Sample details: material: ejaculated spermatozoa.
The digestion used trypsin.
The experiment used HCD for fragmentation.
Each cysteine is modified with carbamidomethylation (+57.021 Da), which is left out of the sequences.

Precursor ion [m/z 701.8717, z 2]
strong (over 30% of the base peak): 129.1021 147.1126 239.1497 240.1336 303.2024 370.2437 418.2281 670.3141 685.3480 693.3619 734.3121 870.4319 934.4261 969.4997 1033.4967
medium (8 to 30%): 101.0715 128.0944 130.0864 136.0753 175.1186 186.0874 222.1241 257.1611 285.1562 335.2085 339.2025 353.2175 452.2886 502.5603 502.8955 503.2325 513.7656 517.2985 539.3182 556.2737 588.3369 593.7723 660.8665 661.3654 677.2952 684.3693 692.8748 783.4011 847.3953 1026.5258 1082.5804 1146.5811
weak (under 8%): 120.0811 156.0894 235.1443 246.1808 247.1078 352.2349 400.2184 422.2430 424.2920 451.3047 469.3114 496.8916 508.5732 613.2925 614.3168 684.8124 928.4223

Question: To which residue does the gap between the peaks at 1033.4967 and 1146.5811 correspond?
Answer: The step is 113.0844; leucine or isoleucine (L/I) has residue mass 113.0841 and matches it.

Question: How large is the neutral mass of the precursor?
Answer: 1401.729 Da, calculated as (m/z − 1.00728) × 2.

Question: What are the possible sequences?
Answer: QKIVSIGPEEM[+15.9949]R (prob. 0.99)

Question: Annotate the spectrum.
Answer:
* 175.1186 = y1
* 677.2952 = y5
* 734.3121 = y6
* 847.3953 = y7
* 934.4261 = y8
* 1033.4967 = y9
* 1146.5811 = y10
* 257.1611 = b2
* 370.2437 = b3
* 469.3114 = b4
* 613.2925 = y5-64
* 670.3141 = y6-64
* 783.4011 = y7-64
* 870.4319 = y8-64
* 969.4997 = y9-64
* 1082.5804 = y10-64
* 239.1497 = b2-18
* 240.1336 = b2-17
* 352.2349 = b3-18
* 353.2175 = b3-17
* 451.3047 = b4-18
* 452.2886 = b4-17
* 539.3182 = b5-17
* 101.0715 = a1
* 693.3619 = precursor-17^2

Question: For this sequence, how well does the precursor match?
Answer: The error is +0.2 ppm relative to the theoretical m/z of 701.8716.

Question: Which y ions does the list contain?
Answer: y1, y5, y6, y7, y8, y9 and y10.

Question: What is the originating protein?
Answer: Fibronectin type III domain-containing protein 8 (FNDC8, Q8TC99), residues 302 to 313.

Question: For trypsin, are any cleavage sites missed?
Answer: It contains 1, located after K2.